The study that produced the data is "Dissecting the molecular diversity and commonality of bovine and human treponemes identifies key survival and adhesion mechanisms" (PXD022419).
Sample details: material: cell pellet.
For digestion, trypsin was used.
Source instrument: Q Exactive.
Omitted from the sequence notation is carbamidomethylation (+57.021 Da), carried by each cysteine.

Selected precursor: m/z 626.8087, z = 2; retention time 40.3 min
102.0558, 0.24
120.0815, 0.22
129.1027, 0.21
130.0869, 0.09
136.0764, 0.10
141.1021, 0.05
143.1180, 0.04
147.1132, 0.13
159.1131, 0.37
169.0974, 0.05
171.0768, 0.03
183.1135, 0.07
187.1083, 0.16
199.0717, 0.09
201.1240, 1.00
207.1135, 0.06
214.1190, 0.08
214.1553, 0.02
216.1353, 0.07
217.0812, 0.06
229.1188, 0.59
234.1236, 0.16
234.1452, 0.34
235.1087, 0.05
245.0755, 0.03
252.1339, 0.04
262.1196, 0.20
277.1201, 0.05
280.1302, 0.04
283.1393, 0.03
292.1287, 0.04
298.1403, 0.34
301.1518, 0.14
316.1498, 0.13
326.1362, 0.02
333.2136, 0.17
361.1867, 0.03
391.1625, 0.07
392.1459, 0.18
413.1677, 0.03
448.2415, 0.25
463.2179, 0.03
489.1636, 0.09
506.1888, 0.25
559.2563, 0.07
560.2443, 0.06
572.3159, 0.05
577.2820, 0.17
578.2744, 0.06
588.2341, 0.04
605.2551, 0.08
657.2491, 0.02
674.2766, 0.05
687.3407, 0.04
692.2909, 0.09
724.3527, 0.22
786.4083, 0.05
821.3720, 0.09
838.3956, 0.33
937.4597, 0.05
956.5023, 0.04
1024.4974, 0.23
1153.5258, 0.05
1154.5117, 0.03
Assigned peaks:
mz,ion
147.1132,y1
234.1452,y2
333.2136,y3
448.2415,y4
577.2820,y5
724.3527,y6
838.3956,y7
937.4597,y8
1024.4974,y9
229.1188,b2
316.1498,b3
129.1027,y1-H2O
130.0869,y1-NH3
216.1353,y2-H2O
821.3720,y7-NH3
298.1403,b3-H2O
201.1240,a2
159.1131,internal SV-CO
169.0974,internal SV-H2O
187.1083,internal SV
199.0717,internal ES-H2O
214.1190,internal VN
217.0812,internal ES
234.1236,internal NF-CO
245.0755,internal ED
262.1196,internal NF
277.1201,internal FE
283.1393,internal SVN-H2O
301.1518,internal SVN
361.1867,internal VNF
391.1625,internal NFE
392.1459,internal FED
506.1888,internal NFED
102.0558,E immonium
120.0815,F immonium
Potential peptides: {"VESVNFEDVSK": "99%"}
Formula: C54H85N13O21 | Calculated mass: 1251.5983 Da | Error: +3.6 ppm | Intensity explained: 83% | Protein: Transcription termination factor Rho (rho, A0A0B7H1W5) | Order taken from the database: V1-E2